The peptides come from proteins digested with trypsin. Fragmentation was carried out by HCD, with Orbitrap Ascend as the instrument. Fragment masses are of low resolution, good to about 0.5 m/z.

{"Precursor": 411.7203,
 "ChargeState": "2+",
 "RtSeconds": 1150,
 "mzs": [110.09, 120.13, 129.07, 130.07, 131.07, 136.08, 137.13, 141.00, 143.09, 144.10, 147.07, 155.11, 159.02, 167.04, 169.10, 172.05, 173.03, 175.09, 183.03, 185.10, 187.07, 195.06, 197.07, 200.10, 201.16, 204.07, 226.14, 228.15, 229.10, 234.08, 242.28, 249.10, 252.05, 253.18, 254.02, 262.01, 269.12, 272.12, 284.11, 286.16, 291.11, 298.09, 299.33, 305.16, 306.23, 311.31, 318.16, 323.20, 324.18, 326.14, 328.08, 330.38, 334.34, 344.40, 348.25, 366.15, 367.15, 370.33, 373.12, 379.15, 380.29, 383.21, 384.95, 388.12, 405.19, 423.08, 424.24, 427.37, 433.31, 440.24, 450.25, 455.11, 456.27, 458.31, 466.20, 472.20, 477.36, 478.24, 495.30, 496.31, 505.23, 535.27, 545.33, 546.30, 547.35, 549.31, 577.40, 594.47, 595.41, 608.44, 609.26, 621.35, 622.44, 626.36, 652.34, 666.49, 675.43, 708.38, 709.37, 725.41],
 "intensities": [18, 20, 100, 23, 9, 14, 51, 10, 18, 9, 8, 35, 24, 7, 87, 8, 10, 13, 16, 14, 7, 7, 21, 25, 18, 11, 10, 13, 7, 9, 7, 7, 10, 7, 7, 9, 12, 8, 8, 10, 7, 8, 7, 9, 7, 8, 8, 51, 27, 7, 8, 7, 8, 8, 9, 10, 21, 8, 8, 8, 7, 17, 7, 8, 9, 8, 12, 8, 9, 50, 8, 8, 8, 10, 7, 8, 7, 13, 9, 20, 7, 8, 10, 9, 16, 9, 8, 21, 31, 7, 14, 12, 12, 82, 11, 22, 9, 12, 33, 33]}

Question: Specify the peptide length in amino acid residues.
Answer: 8 amino acid residues.

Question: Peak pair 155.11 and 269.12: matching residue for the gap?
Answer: Peak-to-peak difference 114.01; matches asparagine (N), residue mass 114.04.

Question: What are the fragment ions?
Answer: 137.13 = y1-H2O; 155.11 = y1; 159.02 = imm(W); 169.10 = a2; 197.07 = b2; 269.12 = y2; 326.14 = y3; 366.15 = y4-NH3 or b3-NH3; 383.21 = b3 or y4; 440.24 = y5; 609.26 = y6-NH3; 626.36 = y6; 708.38 = y7-NH3; 725.41 = y7

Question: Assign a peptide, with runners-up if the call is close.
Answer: PVWGGGNK(+8) 0.99

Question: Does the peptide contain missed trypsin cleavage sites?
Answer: Zero.

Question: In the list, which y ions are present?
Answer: y1, y2, y3, y5, y6 and y7.

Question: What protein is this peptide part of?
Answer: Cysteine and glycine-rich protein 2 (CSRP2, Q16527), residues 2 to 9.